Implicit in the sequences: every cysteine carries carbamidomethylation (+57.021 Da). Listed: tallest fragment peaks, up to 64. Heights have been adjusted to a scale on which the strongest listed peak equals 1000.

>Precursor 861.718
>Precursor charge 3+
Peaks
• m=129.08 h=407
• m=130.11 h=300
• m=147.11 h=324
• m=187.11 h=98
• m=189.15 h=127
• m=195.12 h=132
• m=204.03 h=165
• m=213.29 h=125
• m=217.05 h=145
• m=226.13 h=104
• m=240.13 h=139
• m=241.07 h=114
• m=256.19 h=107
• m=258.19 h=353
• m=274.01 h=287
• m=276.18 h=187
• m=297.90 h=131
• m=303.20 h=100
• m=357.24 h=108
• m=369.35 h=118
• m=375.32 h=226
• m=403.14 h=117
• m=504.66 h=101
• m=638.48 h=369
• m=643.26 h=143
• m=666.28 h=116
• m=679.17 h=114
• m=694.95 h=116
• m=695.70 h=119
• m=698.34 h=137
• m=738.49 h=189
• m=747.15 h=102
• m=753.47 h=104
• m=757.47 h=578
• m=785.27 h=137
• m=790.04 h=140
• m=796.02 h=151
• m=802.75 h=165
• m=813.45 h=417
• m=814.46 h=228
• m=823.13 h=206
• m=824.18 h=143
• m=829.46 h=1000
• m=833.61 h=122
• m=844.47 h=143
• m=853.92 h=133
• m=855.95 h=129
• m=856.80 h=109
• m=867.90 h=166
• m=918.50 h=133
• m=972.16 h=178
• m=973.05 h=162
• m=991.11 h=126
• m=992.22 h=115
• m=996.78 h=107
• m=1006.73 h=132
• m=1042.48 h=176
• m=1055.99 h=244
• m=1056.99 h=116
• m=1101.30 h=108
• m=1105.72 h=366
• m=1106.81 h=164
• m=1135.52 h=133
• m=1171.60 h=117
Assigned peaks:
147.11 y1 +K
276.18 y2 +E
375.32 y3 +V
638.48 y10²⁺
802.75 y13²⁺ +EAE
972.16 y16²⁺ +PLK
217.05 b2 +TD
274.01 b3 +G
403.14 b4 +E
853.92 b15²⁺
813.45 b21³⁺
129.08 y1-H2O
258.19 y2-H2O
357.24 y3-H2O
256.19 b3-H2O
753.47 b8-H3PO4
189.15 a2
829.46 parent-H3PO4³⁺
855.95 parent-H2O³⁺
Putative peptide: TDGEAS[Phospho]PLKEAEIREDEEEVEK
Match probability: 0.99
Other candidates: -
Elemental formula: C103H168N27O48P | Calculated mass: 2582.1273 Da | Explained intensity: 41% | Cleavages seen: 10 of 21 | Protein match: Voltage-dependent R-type calcium channel subunit alpha-1E (CACNA1E, Q15878) | Location: 1092-1113 | Measured neutral mass: 2582.132 Da | Residues whose order the peaks leave open: T1-D2, A5-S6, P7-K9, E10-E12, I13-E15, D16-E19

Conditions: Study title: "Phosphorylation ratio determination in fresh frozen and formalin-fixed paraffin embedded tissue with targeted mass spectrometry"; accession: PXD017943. The sample comes from Homo sapiens. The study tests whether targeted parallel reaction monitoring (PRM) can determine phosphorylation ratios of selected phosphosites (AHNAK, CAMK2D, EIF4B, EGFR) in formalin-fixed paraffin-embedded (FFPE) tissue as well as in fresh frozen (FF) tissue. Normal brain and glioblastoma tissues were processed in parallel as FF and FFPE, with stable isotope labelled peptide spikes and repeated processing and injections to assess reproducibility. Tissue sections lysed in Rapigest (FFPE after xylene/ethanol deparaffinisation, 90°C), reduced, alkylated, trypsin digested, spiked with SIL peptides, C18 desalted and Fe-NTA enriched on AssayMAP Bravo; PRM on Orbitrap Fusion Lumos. Acquired on Orbitrap Fusion Lumos. The fragment scans are low resolution (about ±0.5 m/z).